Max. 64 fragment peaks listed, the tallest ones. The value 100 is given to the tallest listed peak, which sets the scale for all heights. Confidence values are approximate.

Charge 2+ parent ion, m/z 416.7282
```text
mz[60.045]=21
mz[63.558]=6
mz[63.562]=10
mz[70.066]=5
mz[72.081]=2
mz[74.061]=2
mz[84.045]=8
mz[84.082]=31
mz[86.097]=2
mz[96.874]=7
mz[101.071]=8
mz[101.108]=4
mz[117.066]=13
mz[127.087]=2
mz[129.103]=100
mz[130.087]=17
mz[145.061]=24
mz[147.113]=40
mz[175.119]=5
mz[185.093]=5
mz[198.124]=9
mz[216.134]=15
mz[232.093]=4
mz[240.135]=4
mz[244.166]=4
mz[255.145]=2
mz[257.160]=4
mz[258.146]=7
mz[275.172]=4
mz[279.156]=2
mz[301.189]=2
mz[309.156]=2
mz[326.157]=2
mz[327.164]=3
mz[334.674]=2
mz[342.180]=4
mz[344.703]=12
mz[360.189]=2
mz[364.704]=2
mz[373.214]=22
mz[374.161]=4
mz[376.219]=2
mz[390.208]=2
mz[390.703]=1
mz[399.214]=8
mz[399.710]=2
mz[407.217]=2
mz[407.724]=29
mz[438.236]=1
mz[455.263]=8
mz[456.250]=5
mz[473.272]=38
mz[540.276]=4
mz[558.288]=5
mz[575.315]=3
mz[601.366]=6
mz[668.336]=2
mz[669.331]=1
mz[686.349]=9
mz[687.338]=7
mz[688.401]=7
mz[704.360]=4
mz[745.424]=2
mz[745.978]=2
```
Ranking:
1) SGSKPTQK (99%)
PTMs: none
Molecular formula: C34H61N11O13
Mass error: -3.8 ppm
Bond coverage: 7 of 7
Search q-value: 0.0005
Observed mass: 831.442 Da
Peaks accounted for: 60.045 is a_1; 70.066 is imm. P; 74.061 is imm. T; 84.045 is imm. Q-NH3; 84.082 is imm. K-NH3; 101.071 is imm. Q; 101.108 is imm. K; 117.066 is a_2; 129.103 is y_1-H2O; 130.087 is y_1-NH3; 145.061 is b_2; 147.113 is y_1; 198.124 is internal-SK-H2O; 216.134 is internal-SK; 232.093 is b_3; 257.160 is y_2-H2O; 258.146 is y_2-NH3; 275.172 is y_2; 301.189 is y_5²⁺; 309.156 is internal-PTQ-H2O; 327.164 is internal-PTQ; 334.674 is b_7-H2O²⁺; 342.180 is b_4-H2O; 344.703 is y_6²⁺; 360.189 is b_4; 364.704 is y_7-NH3²⁺; 373.214 is y_7²⁺; 376.219 is y_3; 407.724 is precursor-H2O²⁺; 455.263 is y_4-H2O; 456.250 is y_4-NH3; 473.272 is y_4; 540.276 is b_6-H2O; 558.288 is b_6; 601.366 is y_5; 668.336 is b_7-H2O; 686.349 is b_7; 688.401 is y_6; 745.424 is y_7

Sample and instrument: The sample: organism: Synechococcus; treatment: cyanophage infection. The proteins were cleaved with trypsin. Precursors were fragmented using HCD; instrument: Q Exactive.